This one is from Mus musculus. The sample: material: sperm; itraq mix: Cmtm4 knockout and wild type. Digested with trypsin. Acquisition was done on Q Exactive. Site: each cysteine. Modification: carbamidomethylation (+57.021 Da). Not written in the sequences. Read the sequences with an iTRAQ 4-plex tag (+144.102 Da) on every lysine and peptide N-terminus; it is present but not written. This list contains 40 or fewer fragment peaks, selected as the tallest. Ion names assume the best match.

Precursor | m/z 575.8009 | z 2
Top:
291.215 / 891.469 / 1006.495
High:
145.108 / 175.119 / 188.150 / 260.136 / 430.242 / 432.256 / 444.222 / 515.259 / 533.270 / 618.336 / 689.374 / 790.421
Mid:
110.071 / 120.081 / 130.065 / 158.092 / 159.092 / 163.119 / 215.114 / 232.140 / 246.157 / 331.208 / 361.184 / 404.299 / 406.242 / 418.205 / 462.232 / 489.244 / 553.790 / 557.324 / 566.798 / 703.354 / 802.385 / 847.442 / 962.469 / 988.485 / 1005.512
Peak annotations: [(145.11, "whole tag"), (158.09, "y1-NH3"), (159.09, "Imm-W"), (175.12, "y1"), (215.11, "y2-NH3"), (232.14, "y2"), (260.14, "b1"), (331.21, "y3"), (361.18, "b2"), (432.26, "y4"), (444.22, "b3-H2O"), (462.23, "b3"), (515.26, "b4-H2O"), (533.27, "b4"), (566.80, "precursor-H2O 2+"), (618.34, "y5"), (689.37, "y6"), (790.42, "y7"), (802.39, "b6-H2O"), (891.47, "y8")]
Candidates, best first:
  DTTAWTVGR [99%]
Modifications: only the fixed ones
Elemental formula: C47[13C]3H79N14[15N]O16
Calculated monoisotopic mass: 1149.5900 Da
Intensity explained: 55%
Cleavages seen: 8 of 8
Protein: Importin subunit beta-1 (Kpnb1, P70168)
Position in protein: 426-434
Taxon: Mus musculus
Stretches of unproven order: none